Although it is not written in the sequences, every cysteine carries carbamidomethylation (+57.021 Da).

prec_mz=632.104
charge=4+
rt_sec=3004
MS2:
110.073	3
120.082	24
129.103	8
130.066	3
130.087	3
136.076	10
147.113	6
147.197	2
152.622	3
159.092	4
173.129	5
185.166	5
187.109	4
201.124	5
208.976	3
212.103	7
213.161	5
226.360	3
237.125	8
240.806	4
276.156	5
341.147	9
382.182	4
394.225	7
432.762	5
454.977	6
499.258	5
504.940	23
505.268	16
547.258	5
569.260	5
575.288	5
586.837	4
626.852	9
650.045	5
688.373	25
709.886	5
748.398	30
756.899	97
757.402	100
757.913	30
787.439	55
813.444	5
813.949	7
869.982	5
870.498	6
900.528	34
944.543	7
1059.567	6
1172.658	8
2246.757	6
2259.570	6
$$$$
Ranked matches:
  KDLSMIVLLPNEIDGLQKLEEK	good, 90%
Mods: none
Chemical formula: C112H193N27O36S
Calculated mass: 2524.3822 Da
Explained intensity: 74%
Bond coverage: 10 of 21
Stretches of unproven order: K1-M5, P10-E12, G15-E20
Fragment ions: 757.402 [y6-NH3], 756.899 [y13++], 787.439 [b7], 900.528 [b8], 748.398 [y13-NH3++], 688.373 [b6], 504.940 [y13+++], 341.147 [PNE internal], 129.103 [y1-H2O], 1172.658 [y10], 944.543 [y8], 813.949 [y14++ 13C], 394.225 [b7++], 212.103 [PN internal], 1059.567 [y9], 147.113 [y1], 870.498 [y7-NH3], 869.982 [y15++], 813.444 [y14++], 185.166 [IV-CO internal], 213.161 [IV internal], 575.288 [b5], 201.124 [LS internal], 173.129 [LS-CO internal], 569.260 [PNEID internal], 276.156 [y2], 586.837 [y10++], 130.066 [y2-NH3++], 130.087 [y1-NH3]

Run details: The origin of the sample is Homo sapiens. Fragmentation used: HCD.